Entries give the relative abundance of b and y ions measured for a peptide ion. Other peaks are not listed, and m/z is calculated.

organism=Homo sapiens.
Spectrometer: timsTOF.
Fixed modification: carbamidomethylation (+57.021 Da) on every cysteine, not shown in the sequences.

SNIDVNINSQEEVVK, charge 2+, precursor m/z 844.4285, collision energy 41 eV
(529.262 999) [b5]
(315.166 922) [b3]
(932.468 856) [y8]
(870.432 692) [b8]
(643.305 637) [b6]
(756.389 615) [b7]
(1159.595 615) [y10]
(1045.552 494) [y9]
(1373.691 483) [y12]
(430.193 209) [b4]

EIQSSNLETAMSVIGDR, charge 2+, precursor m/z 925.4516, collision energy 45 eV
(949.477 999) [y9]
(347.167 931) [y3]
(460.251 883) [y4]
(646.352 849) [y6]
(1078.520 829) [y10]
(777.392 659) [y7]
(1607.769 639) [y15]
(1305.647 584) [y12]
(772.384 571) [b7]
(848.429 550) [y8]
(458.225 523) [b4]
(559.320 503) [y5]
(545.257 435) [b5]
(290.146 428) [y2]
(1073.511 387) [b10]
(1479.711 326) [y14]
(1392.679 265) [y13]
(371.193 190) [b3]
(659.299 190) [b6]
(901.426 156) [b8]
(1191.604 68) [y11]
(1002.474 61) [b9]

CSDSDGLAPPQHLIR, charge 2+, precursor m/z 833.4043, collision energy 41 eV
(860.510 999) [y7]
(622.177 379) [b6]
(735.261 290) [b7]
(931.547 290) [y8]
(806.299 269) [b8]
(450.129 210) [b4]
(1000.404 174) [b10]
(763.457 172) [y6]
(1128.463 163) [b11]
(401.287 161) [y3]
(565.156 161) [b5]
(363.097 138) [b3]
(538.346 100) [y4]
(1101.653 83) [y10]
(1303.712 79) [y12]
(666.405 76) [y5]
(1265.521 64) [b12]
(1491.690 42) [b14]
(1044.631 23) [y9]
(1216.680 19) [y11]
(1505.771 19) [y14]

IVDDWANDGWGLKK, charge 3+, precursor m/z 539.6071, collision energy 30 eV
(445.313 999) [y4]
(803.441 921) [y7]
(459.246 760) [y8^2]
(702.831 683) [y12^2]
(917.484 683) [y8]
(1174.600 651) [y10]
(645.317 574) [y11^2]
(988.521 574) [y9]
(275.208 561) [y2]
(328.187 528) [b3]
(494.764 503) [y9^2]
(752.365 496) [y13^2]
(587.804 451) [y10^2]
(443.214 361) [b4]
(688.414 342) [y6]
(631.393 226) [y5]
(629.293 193) [b5]
(388.292 155) [y3]

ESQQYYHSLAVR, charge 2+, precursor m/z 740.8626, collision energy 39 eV
(636.262 999) [b5]
(345.224 961) [y3]
(473.199 877) [b4]
(682.399 782) [y6]
(1136.585 782) [y9]
(1008.526 773) [y8]
(1306.606 650) [b11]
(845.463 631) [y7]
(545.341 471) [y5]
(936.385 443) [b7]
(458.309 358) [y4]

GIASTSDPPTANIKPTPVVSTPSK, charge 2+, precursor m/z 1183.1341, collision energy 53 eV
(331.198 999) [y3]
(329.182 756) [b4]
(1438.826 756) [y14]
(814.467 729) [y8]
(1353.701 513) [b14]
(1012.567 288) [y10]
(927.442 270) [b10]
(1253.746 207) [y12]
(1140.662 180) [y11]
(632.289 81) [b7]

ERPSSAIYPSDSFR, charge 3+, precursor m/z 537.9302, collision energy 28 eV
(741.389 999) [b7]
(708.331 993) [y6]
(871.394 749) [y7]
(409.219 743) [y3]
(628.305 638) [b6]
(354.669 598) [y6^2]
(611.278 361) [y5]
(904.452 237) [b8]
(524.246 164) [y4]

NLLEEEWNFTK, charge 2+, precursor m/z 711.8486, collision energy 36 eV
(1082.479 999) [y8]
(1195.563 509) [y9]
(341.218 438) [b3]
(695.351 418) [y5]
(953.436 385) [y7]
(824.394 176) [y6]

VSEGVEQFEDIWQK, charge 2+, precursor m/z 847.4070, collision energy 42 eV
(461.251 999) [y3]
(373.172 823) [b4]
(965.473 776) [y7]
(689.362 681) [y5]
(472.240 658) [b5]
(729.341 552) [b7]
(1222.574 517) [y9]
(1093.531 458) [y8]
(574.335 388) [y4]
(818.404 364) [y6]
(876.410 306) [b8]
(1378.664 212) [y11]

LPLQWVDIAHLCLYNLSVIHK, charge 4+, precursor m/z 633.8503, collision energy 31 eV
(810.483 999) [y7]
(973.547 791) [y8]
(723.882 639) [b12^2]
(397.256 631) [y3]
(496.324 631) [y4]
(583.356 616) [y5]
(861.955 576) [b14^2]
(324.228 551) [b3]
(918.977 543) [b15^2]
(643.866 400) [b11^2]
(852.461 328) [b7]
(696.440 288) [y6]
(284.172 176) [y2]
(1359.745 168) [y11]

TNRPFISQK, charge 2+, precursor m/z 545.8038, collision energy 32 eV
(616.320 999) [b5]
(729.404 814) [b6]
(372.199 801) [b3]
(475.287 801) [y4]
(944.495 777) [b8]
(362.203 703) [y3]
(275.171 654) [y2]
(816.436 296) [b7]
(719.409 284) [y6]

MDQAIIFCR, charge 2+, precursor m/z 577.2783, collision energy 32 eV
(708.386 999) [y5]
(779.423 774) [y6]
(595.302 580) [y4]
(482.218 511) [y3]
(446.170 272) [b4]
(375.133 182) [b3]
(559.254 167) [b5]
(907.482 131) [y7]
(247.075 122) [b2]
(335.150 122) [y2]
(1022.509 36) [y8]

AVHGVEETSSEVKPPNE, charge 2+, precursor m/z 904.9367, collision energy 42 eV
(456.209 999) [y4]
(1353.664 813) [b13]
(593.304 697) [b6]
(722.347 674) [b7]
(308.172 651) [b3]
(464.262 616) [b5]
(823.394 604) [b8]
(584.304 534) [y5]
(1225.570 500) [b12]
(1087.527 314) [y10]
(1216.569 221) [y11]

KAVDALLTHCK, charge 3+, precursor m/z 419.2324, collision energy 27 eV
(658.334 999) [y5]
(598.356 810) [b6]
(545.250 786) [y4]
(957.482 476) [y8]
(307.143 446) [y2]
(414.235 419) [b4]
(485.272 395) [b5]
(528.779 358) [y9^2]
(444.202 334) [y3]
(299.208 287) [b3]
(771.418 203) [y6]
(711.440 186) [b7]
(842.455 101) [y7]